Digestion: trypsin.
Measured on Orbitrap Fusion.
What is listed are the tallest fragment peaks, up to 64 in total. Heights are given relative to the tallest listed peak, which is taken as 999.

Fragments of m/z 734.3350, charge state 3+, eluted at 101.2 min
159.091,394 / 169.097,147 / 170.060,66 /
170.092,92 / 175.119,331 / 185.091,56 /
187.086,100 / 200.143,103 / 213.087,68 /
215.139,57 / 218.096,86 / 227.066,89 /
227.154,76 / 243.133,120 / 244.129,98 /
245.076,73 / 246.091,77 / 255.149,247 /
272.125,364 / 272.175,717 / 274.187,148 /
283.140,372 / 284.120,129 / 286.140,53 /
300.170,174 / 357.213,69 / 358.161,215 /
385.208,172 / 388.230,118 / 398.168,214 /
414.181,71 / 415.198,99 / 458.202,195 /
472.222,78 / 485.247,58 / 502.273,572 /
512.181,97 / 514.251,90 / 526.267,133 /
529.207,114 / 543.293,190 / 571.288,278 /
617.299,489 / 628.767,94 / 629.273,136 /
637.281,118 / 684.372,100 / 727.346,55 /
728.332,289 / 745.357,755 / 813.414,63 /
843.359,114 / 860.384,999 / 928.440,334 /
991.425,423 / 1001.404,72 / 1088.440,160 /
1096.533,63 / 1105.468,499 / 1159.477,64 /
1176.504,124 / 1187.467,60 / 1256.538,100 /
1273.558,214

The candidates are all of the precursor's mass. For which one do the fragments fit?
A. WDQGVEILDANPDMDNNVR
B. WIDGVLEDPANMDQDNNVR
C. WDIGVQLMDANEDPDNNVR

Answer: B
b and y ions matched in the spectrum: 5 for A, 20 for B and 8 for C.

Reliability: 0.99
Peak labels: 860.384 -> y7 | 745.357 -> y6 | 272.175 -> a2 | 502.273 -> y4 | 1105.468 -> y9 | 617.299 -> y5 | 991.425 -> y8 | 159.091 -> immonium W | 283.140 -> internal-PAN | 272.125 -> internal-DGV | 928.440 -> b8 | 175.119 -> y1 | 728.332 -> prec-H2O 3+ | 571.288 -> b5 | 358.161 -> internal-LED | 1273.558 -> y11 | 398.168 -> internal-DPAN | 543.293 -> a5 | 300.170 -> b2 | 385.208 -> internal-IDGV | 1088.440 -> y9-NH3 | 274.187 -> y2 | 169.097 -> internal-PA | 629.273 -> y11-NH3 2+ 13C | 1176.504 -> y10 | 243.133 -> internal-LE | 637.281 -> y11 2+ | 388.230 -> y3 | 843.359 -> y7-NH3 | 529.207 -> internal-PANMD | 1256.538 -> y11-NH3 | 684.372 -> b6 | 415.198 -> b3 | 628.767 -> y11-NH3 2+ | 227.066 -> internal-ED-H2O | 218.096 -> internal-NM-CO | 472.222 -> b4 | 246.091 -> internal-NM | 245.076 -> internal-ED | 414.181 -> internal-PANM | 213.087 -> internal-DP | 1159.477 -> y10-NH3 | 1096.533 -> b10 | 813.414 -> b7 | 485.247 -> y4-NH3 | 215.139 -> internal-LE-CO | 185.091 -> internal-DP-CO | 727.346 -> y6-H2O | 286.140 -> internal-IDG